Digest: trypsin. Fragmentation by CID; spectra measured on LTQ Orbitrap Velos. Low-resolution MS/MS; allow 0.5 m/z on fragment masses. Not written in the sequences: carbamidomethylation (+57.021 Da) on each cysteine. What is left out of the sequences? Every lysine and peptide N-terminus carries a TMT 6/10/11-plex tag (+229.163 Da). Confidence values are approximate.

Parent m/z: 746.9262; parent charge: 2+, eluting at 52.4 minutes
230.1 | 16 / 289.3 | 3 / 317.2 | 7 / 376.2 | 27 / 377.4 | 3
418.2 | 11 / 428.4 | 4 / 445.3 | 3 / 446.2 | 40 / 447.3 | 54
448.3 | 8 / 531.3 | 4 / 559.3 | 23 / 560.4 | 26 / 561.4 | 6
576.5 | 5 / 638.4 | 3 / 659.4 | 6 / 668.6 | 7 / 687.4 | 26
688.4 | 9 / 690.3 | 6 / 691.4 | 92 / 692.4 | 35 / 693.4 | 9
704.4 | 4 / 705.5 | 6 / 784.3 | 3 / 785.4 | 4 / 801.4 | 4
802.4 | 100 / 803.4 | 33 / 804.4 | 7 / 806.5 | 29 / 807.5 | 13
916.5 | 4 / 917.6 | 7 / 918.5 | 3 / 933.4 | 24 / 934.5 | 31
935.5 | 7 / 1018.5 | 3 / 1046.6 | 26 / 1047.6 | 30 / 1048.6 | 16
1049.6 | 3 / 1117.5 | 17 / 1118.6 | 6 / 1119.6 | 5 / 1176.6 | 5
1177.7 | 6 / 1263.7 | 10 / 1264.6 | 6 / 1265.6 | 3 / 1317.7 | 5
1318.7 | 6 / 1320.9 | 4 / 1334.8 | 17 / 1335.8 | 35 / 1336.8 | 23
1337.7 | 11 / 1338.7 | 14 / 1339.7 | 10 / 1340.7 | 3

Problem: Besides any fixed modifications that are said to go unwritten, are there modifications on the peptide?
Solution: Nope.

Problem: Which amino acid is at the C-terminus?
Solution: Lysine, written K.

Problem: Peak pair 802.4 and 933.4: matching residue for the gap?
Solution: That is a gap of 131.0, so it matches methionine (M) (residue mass 131.0).

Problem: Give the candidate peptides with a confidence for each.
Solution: SELQDMIAK
Certainty: very strong, 99%
Runners-up: none in contention

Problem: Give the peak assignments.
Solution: 289.3 -> a1, 317.2 -> b1, 376.2 -> y1, 377.4 -> y1 M+1, 418.2 -> a2, 428.4 -> b2-H2O, 446.2 -> b2, 447.3 -> y2, 448.3 -> y2 M+1, 531.3 -> a3, 559.3 -> b3, 560.4 -> y3, 561.4 -> y3 M+1, 659.4 -> a4, 687.4 -> b4, 688.4 -> b4 M+1, 691.4 -> y4, 692.4 -> y4 M+1, 784.3 -> b5-H2O, 785.4 -> b5-NH3, 802.4 -> b5, 803.4 -> b5 M+1, 806.5 -> y5, 807.5 -> y5 M+1, 917.6 -> y6-NH3, 918.5 -> y6-NH3 M+1, 933.4 -> b6, 934.5 -> y6, 935.5 -> y6 M+1, 1018.5 -> a7, 1046.6 -> b7, 1047.6 -> y7, 1048.6 -> y7 M+1, 1117.5 -> b8, 1118.6 -> b8 M+1, 1176.6 -> y8

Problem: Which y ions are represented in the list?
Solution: y1, y2, y3, y4, y5, y6, y7 and y8.

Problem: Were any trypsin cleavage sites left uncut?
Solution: Missed sites: 0.

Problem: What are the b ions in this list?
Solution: b1, b2, b3, b4, b5, b6, b7 and b8.

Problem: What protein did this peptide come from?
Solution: 40S ribosomal protein S24 (PECAL_1P15430, A0A8J2WEF7), residues 36 to 44.